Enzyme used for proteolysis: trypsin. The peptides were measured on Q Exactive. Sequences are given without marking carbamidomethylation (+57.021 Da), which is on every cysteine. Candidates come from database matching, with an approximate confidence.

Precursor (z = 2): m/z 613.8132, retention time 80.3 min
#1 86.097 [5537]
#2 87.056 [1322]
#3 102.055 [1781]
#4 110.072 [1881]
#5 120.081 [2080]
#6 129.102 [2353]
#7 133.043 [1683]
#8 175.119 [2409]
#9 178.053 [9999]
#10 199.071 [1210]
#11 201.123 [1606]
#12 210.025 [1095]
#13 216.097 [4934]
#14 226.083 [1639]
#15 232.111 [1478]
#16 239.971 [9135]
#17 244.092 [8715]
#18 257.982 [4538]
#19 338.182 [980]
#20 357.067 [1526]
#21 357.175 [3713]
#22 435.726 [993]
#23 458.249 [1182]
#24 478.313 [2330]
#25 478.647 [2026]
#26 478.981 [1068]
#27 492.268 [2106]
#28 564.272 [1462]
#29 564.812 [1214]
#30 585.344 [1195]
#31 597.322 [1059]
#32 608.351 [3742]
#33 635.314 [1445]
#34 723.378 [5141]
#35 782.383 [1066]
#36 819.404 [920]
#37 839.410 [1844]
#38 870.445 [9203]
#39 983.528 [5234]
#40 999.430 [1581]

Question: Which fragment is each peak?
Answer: 175.119 (y(1)), 338.182 (y(2)), 608.351 (y(5)), 723.378 (y(6)), 870.445 (y(7)), 435.726 (y(7)^2), 983.528 (y(8)), 492.268 (y(8)^2), 244.092 (b(2)), 357.175 (b(3)), 226.083 (b(2)-H2O), 87.056 (a(1)), 216.097 (a(2)), 86.097 (immonium L/I), 102.055 (immonium E), 120.081 (immonium F)

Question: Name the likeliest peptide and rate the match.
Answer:
* NELFDAAKYR (prob. 99%)

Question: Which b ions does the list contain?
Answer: b2 and b3.

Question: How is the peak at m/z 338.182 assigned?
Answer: The ion at m/z 338.182 is y(2), corresponding to the last 2 residues (YR), charge 1+.